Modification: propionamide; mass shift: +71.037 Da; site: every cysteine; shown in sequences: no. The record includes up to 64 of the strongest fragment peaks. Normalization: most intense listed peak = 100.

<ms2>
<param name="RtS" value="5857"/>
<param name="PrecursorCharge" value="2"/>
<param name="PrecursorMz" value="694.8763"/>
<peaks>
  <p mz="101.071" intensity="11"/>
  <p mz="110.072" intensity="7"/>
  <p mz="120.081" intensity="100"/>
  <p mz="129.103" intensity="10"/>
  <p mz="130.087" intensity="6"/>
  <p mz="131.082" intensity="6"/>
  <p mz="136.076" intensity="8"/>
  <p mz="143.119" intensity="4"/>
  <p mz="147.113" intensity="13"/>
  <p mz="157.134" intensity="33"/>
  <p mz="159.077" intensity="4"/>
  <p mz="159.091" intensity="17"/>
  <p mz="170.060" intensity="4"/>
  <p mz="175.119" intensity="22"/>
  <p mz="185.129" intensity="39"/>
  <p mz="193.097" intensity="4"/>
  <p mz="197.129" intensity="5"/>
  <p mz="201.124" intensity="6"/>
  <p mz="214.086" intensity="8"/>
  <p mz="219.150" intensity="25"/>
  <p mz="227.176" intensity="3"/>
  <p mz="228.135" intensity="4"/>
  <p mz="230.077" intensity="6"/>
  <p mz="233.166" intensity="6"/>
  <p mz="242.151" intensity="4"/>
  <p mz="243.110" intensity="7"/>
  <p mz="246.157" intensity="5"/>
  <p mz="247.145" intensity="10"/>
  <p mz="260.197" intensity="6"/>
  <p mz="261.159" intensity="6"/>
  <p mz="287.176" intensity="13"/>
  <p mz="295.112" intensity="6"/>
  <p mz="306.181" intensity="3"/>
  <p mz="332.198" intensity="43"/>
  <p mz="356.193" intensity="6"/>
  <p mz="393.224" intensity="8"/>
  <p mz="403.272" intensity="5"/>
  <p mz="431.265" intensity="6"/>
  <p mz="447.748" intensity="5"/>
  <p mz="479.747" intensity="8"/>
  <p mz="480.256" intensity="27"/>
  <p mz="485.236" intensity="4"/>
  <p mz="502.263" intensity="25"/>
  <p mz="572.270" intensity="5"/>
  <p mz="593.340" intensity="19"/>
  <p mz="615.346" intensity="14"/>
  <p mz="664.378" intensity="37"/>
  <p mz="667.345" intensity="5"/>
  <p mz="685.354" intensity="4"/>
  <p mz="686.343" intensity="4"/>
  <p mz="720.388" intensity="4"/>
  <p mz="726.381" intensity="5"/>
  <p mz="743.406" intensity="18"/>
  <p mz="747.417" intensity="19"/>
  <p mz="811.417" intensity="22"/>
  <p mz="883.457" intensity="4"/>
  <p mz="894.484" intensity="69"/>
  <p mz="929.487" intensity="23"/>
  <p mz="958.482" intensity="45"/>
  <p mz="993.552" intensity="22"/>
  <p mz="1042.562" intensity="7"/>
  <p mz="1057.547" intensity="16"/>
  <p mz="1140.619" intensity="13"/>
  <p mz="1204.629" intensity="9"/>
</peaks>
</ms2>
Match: ALFVFM[Oxidation]ALSFAR (near certain, 99%)
Elemental formula: C67H101N15O15S | Mass error: +4.2 ppm | Explained intensity: 69% | Bonds covered: 10 of 11 | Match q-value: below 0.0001 | Protein: Nck-associated protein 1 (NCKAP1, Q9Y2A7) | Position in protein: 368-379
Assignments: {"120.081": "imm(F)", "157.134": "a2", "175.119": "y1", "185.129": "b2", "201.124": "LS internal", "219.150": "FV-CO internal", "233.166": "LF-CO internal", "246.157": "y2", "247.145": "FV internal", "261.159": "LF internal", "295.112": "FM[Oxidation] internal", "332.198": "b3", "393.224": "y3", "403.272": "a4", "431.265": "b4", "447.748": "y8-CH4SO(2+)", "479.747": "y8(2+)", "480.256": "y4", "593.340": "y5", "664.378": "y6", "747.417": "y7-CH4SO", "811.417": "y7", "894.484": "y8-CH4SO", "958.482": "y8", "993.552": "y9-CH4SO", "1057.547": "y9", "1140.619": "y10-CH4SO", "1204.629": "y10"}

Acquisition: This sample is of Homo sapiens origin. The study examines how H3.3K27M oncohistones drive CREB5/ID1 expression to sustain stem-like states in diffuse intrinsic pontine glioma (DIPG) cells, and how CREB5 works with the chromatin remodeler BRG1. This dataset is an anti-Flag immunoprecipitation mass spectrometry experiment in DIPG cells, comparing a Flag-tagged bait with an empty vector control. Peptides were produced with trypsin as the protease. MS/MS on Q Exactive HF, fragmentation by HCD.